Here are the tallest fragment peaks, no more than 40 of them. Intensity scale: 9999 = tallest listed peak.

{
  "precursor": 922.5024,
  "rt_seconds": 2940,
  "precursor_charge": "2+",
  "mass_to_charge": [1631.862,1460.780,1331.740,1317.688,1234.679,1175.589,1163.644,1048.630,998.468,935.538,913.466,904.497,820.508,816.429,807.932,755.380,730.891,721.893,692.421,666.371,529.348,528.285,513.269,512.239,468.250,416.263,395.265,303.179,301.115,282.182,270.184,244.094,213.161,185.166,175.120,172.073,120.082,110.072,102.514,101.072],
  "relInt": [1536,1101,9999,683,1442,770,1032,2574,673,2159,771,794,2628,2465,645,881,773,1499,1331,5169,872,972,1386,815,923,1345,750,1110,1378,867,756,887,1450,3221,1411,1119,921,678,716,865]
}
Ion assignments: 101.072 = Q immonium; 172.073 = internal GN; 175.120 = y1; 185.166 = a2; 213.161 = b2; 244.094 = internal NE; 270.184 = b3; 301.115 = internal GNE; 303.179 = y2; 416.263 = y3; 512.239 = internal PADID; 513.269 = b5; 529.348 = y4; 666.371 = y11^2; 692.421 = y5; 721.893 = y12-H2O^2; 730.891 = y12^2; 816.429 = y14^2; 820.508 = y6; 935.538 = y7; 1048.630 = y8; 1163.644 = y9; 1234.679 = y10; 1331.740 = y11; 1460.780 = y12; 1631.862 = y14
Top candidate: LVGNEPADIDKYIIQR
Posterior probability: 0.99
Mods: none
Elemental formula: C82H134N22O26
Theoretical neutral mass: 1842.9840 Da
Precursor mass error: +3.4 ppm
Matched intensity: 82%
Bond coverage: 14 of 15
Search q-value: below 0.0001
Protein: Putative redox protein FMP46, mitochondrial (FMP46, P36141)
Species: Saccharomyces cerevisiae
Precursor neutral mass: 1842.990 Da
Stretches of unproven order: L1-V2

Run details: This sample is of Saccharomyces cerevisiae origin. Recorded for this sample: material: mitochondria; genotype: fmp40 deletion; method: Orbitrap Exploris 480, DDA positive mode. The protein sample was treated with trypsin for digestion. Fragmentation used: HCD.